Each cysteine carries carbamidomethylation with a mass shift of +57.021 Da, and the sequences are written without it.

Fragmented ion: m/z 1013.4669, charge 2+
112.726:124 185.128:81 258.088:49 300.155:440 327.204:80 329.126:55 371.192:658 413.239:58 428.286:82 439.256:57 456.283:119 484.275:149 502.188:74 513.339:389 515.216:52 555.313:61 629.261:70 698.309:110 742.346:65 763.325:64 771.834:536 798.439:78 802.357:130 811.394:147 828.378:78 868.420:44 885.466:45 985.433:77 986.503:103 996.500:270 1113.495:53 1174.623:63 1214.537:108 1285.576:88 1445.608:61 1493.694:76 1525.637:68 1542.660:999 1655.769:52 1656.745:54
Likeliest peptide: ADIALPCATQNELNGD[-18.0106]DAR
Est. probability: 0.45
Competing matches: ADIALPCATQNELNGDD[-18.0106]AR 0.45
These differ only in where the modification sits.
Peak annotations, taking the likeliest candidate:
  185.128 internal IA
  258.088 internal PC
  300.155 b3
  329.126 internal PCA
  371.192 b4
  413.239 internal DIAL
  456.283 a5
  484.275 b5
  515.216 y5
  629.261 y6
  742.346 y7
  763.325 y14-NH3^2+
  771.834 y14^2+
  828.378 y15^2+
  985.433 y9
  1113.495 y10
  1214.537 y11
  1285.576 y12
  1445.608 y13
  1493.694 b14-H2O
  1525.637 y14-NH3
  1542.660 y14

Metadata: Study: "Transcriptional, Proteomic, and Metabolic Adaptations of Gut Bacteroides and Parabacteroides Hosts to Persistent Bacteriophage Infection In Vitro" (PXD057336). The study asks how gut Bacteroides and Parabacteroides hosts adapt to persistent phage infection (crAss-like and other phages), allowing phage and host to coexist. Four phage-host pairs were serially co-cultured with phage, or without phage as controls, for 5 days in FAB medium, with 4 biological replicates each. Cell pellets and culture supernatants were collected at mid-log phase on day 5 for proteomics. The enzyme used for digestion was trypsin. Instrument = Orbitrap Exploris 480; fragmentation = HCD.